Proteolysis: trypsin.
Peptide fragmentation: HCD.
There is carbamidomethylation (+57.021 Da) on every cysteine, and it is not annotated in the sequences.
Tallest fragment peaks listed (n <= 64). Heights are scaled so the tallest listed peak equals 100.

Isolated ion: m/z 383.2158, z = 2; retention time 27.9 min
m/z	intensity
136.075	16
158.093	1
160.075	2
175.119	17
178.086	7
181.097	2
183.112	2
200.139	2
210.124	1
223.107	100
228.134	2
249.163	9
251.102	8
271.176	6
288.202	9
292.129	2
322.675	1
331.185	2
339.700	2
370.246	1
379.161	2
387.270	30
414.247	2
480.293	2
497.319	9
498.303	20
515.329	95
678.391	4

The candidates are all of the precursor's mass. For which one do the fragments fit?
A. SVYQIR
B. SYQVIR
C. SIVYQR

The answer is B. Matched b and y ions by option: 4 for A, 8 for B and 3 for C.

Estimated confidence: 0.99
Annotation: Y immonium = 136.075, y(1)-NH3 = 158.093, y(1) = 175.119, internal-QV-CO = 200.139, a(2) = 223.107, internal-QV = 228.134, b(2) = 251.102, y(2)-NH3 = 271.176, y(2) = 288.202, internal-YQ = 292.129, y(5)-NH3++ = 331.185, y(5)++ = 339.700, y(3)-NH3 = 370.246, b(3) = 379.161, y(3) = 387.270, y(4)-H2O = 497.319, y(4)-NH3 = 498.303, y(4) = 515.329, y(5) = 678.391